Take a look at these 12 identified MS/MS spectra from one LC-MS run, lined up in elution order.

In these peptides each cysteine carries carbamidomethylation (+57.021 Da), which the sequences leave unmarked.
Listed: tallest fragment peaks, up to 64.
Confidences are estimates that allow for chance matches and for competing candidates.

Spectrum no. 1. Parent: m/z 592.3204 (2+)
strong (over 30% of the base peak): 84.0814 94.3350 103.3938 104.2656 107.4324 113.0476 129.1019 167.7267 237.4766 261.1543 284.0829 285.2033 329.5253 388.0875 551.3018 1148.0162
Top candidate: RKHEPFQNK
Confidence in the match: 90%
Interpreted peaks:
261.1543 y2
285.2033 b2
551.3018 b4
129.1019 y1-H2O
84.0814 imm(K-NH3)

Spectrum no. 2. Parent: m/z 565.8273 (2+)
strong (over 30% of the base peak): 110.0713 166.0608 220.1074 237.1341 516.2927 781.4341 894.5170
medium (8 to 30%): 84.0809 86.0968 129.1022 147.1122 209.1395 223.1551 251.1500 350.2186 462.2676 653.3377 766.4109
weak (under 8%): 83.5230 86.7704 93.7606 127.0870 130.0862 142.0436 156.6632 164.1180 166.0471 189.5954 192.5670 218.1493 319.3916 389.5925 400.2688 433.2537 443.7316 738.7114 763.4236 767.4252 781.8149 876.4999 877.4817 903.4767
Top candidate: VHLYRPFAK
Confidence in the match: 99%
Interpreted peaks:
147.1122 y1
218.1493 y2
462.2676 y4
781.4341 y6
894.5170 y7
516.2927 y8 2+
237.1341 b2
350.2186 b3
129.1022 y1-H2O
130.0862 y1-NH3
209.1395 a2
223.1551 int. HL-CO
251.1500 int. HL
433.2537 int. LYR
84.0809 imm(K-NH3)
86.0968 imm(L/I)
110.0713 imm(H)

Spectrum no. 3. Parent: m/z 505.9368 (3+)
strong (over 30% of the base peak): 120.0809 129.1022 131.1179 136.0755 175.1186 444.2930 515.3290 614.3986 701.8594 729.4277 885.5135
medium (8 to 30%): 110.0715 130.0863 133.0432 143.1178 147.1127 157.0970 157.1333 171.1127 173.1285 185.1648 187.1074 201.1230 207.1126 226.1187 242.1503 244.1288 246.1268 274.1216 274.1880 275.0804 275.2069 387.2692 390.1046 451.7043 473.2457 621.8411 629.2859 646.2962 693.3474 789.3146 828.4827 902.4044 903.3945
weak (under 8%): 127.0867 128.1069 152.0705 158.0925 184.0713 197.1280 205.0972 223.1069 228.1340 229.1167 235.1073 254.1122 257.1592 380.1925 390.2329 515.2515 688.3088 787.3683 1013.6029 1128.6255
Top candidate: ICNDKGVDVAGIVR
Confidence in the match: 99%
Interpreted peaks:
175.1186 y1
274.1880 y2
387.2692 y3
444.2930 y4
515.3290 y5
614.3986 y6
729.4277 y7
828.4827 y8
885.5135 y9
1013.6029 y10
1128.6255 y11
621.8411 y12 2+
701.8594 y13 2+
274.1216 b2
688.3088 b6
787.3683 b7
902.4044 b8
451.7043 b8 2+
158.0925 y1-NH3
257.1592 y2-NH3
693.3474 y13-NH3 2+
246.1268 a2
129.1022 int. GV-CO
143.1178 int. VA-CO
157.0970 int. GV
171.1127 int. VA
228.1340 int. VAG
242.1503 int. AGI
244.1288 int. DK
275.0804 int. CN
390.1046 int. CND
133.0432 imm(C(cam))

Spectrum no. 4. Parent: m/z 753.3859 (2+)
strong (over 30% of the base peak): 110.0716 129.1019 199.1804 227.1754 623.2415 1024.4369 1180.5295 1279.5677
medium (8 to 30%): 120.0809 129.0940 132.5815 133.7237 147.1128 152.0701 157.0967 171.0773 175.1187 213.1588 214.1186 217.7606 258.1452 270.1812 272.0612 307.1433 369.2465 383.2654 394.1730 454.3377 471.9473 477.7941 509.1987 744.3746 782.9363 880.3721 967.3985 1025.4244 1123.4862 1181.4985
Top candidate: LIVGVGSGSINDSCK
Confidence in the match: 99%
Interpreted peaks:
147.1128 y1
307.1433 y2
394.1730 y3
509.1987 y4
623.2415 y5
880.3721 y8
967.3985 y9
1024.4369 y10
1123.4862 y11
1180.5295 y12
227.1754 b2
383.2654 b4
129.1019 y1-H2O
199.1804 a2
744.3746 parent-H2O 2+
157.0967 int. VG
213.1588 int. IV
214.1186 int. GVG
258.1452 int. GSI
270.1812 int. IVG
369.2465 int. IVGV

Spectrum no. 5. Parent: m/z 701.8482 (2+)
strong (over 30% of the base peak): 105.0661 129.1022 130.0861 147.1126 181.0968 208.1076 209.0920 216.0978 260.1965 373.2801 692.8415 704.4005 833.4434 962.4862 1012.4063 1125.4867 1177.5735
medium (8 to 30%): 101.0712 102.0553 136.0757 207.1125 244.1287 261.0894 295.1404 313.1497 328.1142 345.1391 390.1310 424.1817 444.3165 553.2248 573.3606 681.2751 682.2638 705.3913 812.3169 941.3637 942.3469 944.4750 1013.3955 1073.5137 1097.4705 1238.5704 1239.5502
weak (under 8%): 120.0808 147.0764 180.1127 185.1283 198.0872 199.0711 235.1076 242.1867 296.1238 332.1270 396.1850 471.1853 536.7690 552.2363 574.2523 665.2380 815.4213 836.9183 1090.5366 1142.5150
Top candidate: QPSQEEMEALLK
Confidence in the match: 99%
Interpreted peaks:
147.1126 y1
260.1965 y2
373.2801 y3
444.3165 y4
573.3606 y5
704.4005 y6
833.4434 y7
962.4862 y8
1090.5366 y9
1177.5735 y10
313.1497 b3
129.1022 y1-H2O
130.0861 y1-NH3
242.1867 y2-H2O
944.4750 y8-H2O
1073.5137 y9-NH3
536.7690 y9-H2O 2+
208.1076 b2-H2O
209.0920 b2-NH3
295.1404 b3-H2O
296.1238 b3-NH3
424.1817 b4-NH3
552.2363 b5-H2O
553.2248 b5-NH3
682.2638 b6-NH3
812.3169 b7-H2O
941.3637 b8-H2O
942.3469 b8-NH3
1012.4063 b9-H2O
1013.3955 b9-NH3
1125.4867 b10-H2O
1238.5704 b11-H2O
1239.5502 b11-NH3
101.0712 a1
692.8415 parent-H2O 2+
185.1283 int. AL
198.0872 int. SQ-H2O
216.0978 int. SQ
261.0894 int. EM
332.1270 int. MEA
345.1391 int. SQE
390.1310 int. EEM
102.0553 imm(E)

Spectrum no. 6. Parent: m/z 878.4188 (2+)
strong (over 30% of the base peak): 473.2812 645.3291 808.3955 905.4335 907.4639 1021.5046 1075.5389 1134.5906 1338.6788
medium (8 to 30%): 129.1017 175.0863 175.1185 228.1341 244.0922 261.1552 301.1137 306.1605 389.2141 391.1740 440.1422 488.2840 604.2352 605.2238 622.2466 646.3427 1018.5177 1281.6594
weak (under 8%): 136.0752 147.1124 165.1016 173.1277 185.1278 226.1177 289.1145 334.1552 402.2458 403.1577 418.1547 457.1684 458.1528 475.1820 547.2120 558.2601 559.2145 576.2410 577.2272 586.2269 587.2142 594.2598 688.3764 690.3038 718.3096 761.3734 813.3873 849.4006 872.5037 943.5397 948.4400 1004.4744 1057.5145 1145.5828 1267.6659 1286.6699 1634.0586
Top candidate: SSNEGFINVYGDAGAVR
Confidence in the match: 99%
Interpreted peaks:
175.1185 y1
402.2458 y4
473.2812 y5
645.3291 y7
808.3955 y8
907.4639 y9
1021.5046 y10
1134.5906 y11
1281.6594 y12
1338.6788 y13
289.1145 b3
418.1547 b4
475.1820 b5
622.2466 b6
948.4400 b9
1004.4744 y10-NH3
457.1684 b5-H2O
458.1528 b5-NH3
604.2352 b6-H2O
605.2238 b6-NH3
718.3096 b7-NH3
228.1341 int. IN
244.0922 int. NE
301.1137 int. NEG
136.0752 imm(Y)

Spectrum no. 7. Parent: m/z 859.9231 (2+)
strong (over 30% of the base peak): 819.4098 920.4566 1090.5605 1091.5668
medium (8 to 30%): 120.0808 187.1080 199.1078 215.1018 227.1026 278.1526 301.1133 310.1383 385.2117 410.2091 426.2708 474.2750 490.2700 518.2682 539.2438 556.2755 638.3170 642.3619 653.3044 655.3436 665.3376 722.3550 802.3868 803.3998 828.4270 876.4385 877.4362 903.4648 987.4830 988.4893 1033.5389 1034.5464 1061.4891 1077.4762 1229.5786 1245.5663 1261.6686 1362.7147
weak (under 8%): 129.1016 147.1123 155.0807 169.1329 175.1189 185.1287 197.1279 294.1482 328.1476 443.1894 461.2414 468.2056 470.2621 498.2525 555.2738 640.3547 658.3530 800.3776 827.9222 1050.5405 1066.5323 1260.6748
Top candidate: DVIGMHFFNPAPVM[Oxidation]K
Confidence in the match: 98%
Interpreted peaks:
147.1123 y1
294.1482 y2
490.2700 y4
658.3530 y6
1066.5323 y9
215.1018 b2
385.2117 b4
653.3044 b6
800.3776 b7
1061.4891 b9
1229.5786 b11
129.1016 y1-H2O
426.2708 y4-CH4SO
187.1080 a2
827.9222 parent-CH4SO 2+
120.0808 imm(F)
828.4270 parent-CH4SO 2+ 13C

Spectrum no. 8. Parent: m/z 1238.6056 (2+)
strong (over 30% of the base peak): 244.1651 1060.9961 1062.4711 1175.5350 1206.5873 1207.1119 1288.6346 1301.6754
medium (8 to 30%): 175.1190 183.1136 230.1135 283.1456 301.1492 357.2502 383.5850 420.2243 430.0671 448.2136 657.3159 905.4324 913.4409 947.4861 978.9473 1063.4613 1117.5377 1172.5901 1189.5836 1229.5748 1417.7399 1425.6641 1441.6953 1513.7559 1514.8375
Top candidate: TGAAFADYGAHIIHGAANAM[Oxidation]YLPK
Confidence in the match: 90%
Interpreted peaks:
244.1651 y2
357.2502 y3
1301.6754 y12
230.1135 b3
301.1492 b4
448.2136 b5
1062.4711 b11
1175.5350 b12
1288.6346 b13
1425.6641 b14
905.4324 b19 2+
978.9473 b20 2+
913.4409 y17-NH3 2+
283.1456 b4-H2O
420.2243 a5

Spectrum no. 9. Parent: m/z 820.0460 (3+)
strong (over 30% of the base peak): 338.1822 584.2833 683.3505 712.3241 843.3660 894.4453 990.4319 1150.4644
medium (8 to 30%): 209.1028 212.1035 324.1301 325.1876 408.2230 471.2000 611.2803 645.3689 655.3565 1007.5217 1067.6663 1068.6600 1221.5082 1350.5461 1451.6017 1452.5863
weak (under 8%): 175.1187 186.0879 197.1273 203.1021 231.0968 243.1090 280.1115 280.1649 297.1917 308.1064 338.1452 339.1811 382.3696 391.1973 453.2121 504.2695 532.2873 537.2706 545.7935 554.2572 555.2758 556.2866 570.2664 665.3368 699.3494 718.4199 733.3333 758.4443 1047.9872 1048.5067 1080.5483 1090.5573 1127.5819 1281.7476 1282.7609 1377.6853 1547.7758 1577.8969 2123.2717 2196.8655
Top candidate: HADFIVPNITEACFMTGTDYR
Confidence in the match: 99%
Interpreted peaks:
175.1187 y1
338.1822 y2
453.2121 y3
554.2572 y4
611.2803 y5
712.3241 y6
843.3660 y7
990.4319 y8
1150.4644 y9
1221.5082 y10
1350.5461 y11
1451.6017 y12
209.1028 b2
324.1301 b3
471.2000 b4
584.2833 b5
683.3505 b6
894.4453 b8
1007.5217 b9
504.2695 b9 2+
665.3368 b6-H2O
556.2866 a5
655.3565 a6
197.1273 int. VP
203.1021 int. TE-CO
212.1035 int. PN
231.0968 int. TE
280.1115 int. CF-CO
308.1064 int. CF
325.1876 int. PNI
555.2758 int. PNITE

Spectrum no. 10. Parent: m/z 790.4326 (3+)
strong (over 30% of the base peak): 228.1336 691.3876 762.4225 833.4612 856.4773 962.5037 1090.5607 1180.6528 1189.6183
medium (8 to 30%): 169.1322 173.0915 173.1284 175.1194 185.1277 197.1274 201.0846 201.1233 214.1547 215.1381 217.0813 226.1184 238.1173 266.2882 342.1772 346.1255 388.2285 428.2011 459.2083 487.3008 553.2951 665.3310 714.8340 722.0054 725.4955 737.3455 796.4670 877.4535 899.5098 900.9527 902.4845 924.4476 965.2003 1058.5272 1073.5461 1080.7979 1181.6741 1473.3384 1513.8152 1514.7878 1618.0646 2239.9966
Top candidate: ISEEIGKVPVQVQEAAGFVVNR
Confidence in the match: 99%
Interpreted peaks:
175.1194 y1
388.2285 y3
487.3008 y4
691.3876 y6
762.4225 y7
833.4612 y8
962.5037 y9
1090.5607 y10
1189.6183 y11
1513.8152 y14
899.5098 y17 2+
201.1233 b2
459.2083 b4
856.4773 b8
1180.6528 b11
1073.5461 y10-NH3
173.1284 a2
169.1322 int. VP-CO
173.0915 int. EA-CO
197.1274 int. VP
201.0846 int. EA
217.0813 int. SE
228.1336 int. VQ
346.1255 int. SEE

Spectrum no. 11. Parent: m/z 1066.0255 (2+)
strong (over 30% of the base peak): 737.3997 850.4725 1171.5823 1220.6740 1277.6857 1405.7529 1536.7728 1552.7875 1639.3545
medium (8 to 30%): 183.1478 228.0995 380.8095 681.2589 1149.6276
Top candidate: YASSAVM[Oxidation]QGAAEVIAYGTAVR
Confidence in the match: 90%
Interpreted peaks:
737.3997 y7
850.4725 y8
1149.6276 y11
1220.6740 y12
1277.6857 y13
1405.7529 y14
1552.7875 y15

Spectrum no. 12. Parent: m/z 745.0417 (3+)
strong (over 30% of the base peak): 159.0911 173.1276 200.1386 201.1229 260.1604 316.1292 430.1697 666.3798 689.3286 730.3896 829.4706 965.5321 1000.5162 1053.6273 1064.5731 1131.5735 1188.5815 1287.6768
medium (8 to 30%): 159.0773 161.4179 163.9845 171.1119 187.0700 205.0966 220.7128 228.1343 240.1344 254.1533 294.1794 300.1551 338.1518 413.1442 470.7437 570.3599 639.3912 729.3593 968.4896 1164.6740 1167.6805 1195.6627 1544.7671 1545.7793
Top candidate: KGLASLCVGGGMGVASVWENLQ
Confidence in the match: 90%
Interpreted peaks:
260.1604 y2
689.3286 y5
570.3599 b6
730.3896 b7
829.4706 b8
1000.5162 b11
1131.5735 b12
1188.5815 b13
1287.6768 b14
1544.7671 b17
159.0773 int. AS
171.1119 int. GL
173.1276 int. SL-CO
200.1386 int. NL-CO
201.1229 int. SL
228.1343 int. NL
316.1292 int. WE
430.1697 int. WEN
159.0911 imm(W)
1545.7793 b17 13C

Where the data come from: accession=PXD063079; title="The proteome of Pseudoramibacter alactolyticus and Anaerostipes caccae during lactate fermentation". The study covers Anaerostipes caccae and Pseudoramibacter alactolyticus. Enzymatic digestion was performed using trypsin. Instrument = Q Exactive; fragmentation = HCD.